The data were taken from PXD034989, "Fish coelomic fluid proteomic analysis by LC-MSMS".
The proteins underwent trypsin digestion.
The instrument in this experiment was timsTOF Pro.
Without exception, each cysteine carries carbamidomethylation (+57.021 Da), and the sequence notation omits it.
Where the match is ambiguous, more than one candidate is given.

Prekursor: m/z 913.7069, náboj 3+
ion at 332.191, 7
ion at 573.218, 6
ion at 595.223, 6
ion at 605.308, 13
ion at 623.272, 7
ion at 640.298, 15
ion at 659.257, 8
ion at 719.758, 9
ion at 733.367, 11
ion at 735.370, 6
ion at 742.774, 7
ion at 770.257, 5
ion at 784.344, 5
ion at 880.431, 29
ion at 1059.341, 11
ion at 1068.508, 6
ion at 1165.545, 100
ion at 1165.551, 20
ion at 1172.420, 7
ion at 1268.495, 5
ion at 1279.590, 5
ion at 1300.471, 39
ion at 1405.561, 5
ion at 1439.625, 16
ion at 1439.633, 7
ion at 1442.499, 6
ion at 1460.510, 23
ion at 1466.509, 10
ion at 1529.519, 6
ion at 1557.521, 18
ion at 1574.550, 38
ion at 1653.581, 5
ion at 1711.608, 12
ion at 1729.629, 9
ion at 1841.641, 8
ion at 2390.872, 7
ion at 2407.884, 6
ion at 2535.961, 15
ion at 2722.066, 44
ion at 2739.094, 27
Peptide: DGSDEEHCELQCNPGMFQCIQGK, 99%
Mods: only the fixed ones | Theoretical neutral mass: 2738.0829 Da | Intensity explained: 61% | Bond coverage: 12 of 22 | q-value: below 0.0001 | Observed mass: 2738.099 Da | Stretches of unproven order: D1-H7, C8-E9, G15-M16, C19-I20, G22-K23
Assignments: 1300.471 = b11; 1574.550 = b13; 880.431 = y7; 2739.094 = precursor; 1460.510 = b12; 1165.551 = y10; 1557.521 = b13-NH3; 1439.625 = y12; 2535.961 = b21; 640.298 = y11 2+; 605.308 = y5; 1711.608 = b15-NH3; 733.367 = y6; 1059.341 = b9; 1841.641 = b16-H2O; 1172.420 = b10; 332.191 = y3; 2390.872 = b20-NH3; 2407.884 = b20; 1442.499 = b12-H2O; 1068.508 = y9; 784.344 = y13 2+; 1279.590 = y11; 770.257 = b7; 1653.581 = b14-H2O; 1268.495 = b21 2+